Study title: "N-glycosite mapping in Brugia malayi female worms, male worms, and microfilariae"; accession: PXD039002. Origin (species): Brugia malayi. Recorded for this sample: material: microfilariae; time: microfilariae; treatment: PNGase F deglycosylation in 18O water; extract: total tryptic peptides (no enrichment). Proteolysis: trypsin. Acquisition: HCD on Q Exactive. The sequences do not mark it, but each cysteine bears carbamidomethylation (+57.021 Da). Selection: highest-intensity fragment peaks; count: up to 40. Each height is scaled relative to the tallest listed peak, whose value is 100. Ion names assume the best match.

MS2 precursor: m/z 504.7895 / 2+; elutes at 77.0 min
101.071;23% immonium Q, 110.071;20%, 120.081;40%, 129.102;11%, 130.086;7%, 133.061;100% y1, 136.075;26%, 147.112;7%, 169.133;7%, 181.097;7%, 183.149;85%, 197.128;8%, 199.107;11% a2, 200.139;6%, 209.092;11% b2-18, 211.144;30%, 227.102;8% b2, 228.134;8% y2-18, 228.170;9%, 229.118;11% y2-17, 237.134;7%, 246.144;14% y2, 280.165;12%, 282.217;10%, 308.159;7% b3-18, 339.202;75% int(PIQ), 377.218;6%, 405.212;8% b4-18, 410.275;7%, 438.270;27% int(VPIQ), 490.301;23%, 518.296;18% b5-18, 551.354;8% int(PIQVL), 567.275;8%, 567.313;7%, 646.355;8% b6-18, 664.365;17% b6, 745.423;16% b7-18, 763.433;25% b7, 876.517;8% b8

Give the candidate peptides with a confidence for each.
EPVPIQVLN [secure, 99%]

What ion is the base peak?
m/z 133.061 corresponds to y1, i.e. the last residue (N), charge 1+.

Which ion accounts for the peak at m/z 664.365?
The identity of the m/z 664.365 peak is b6: the first 6 residues (EPVPIQ), charge 1+.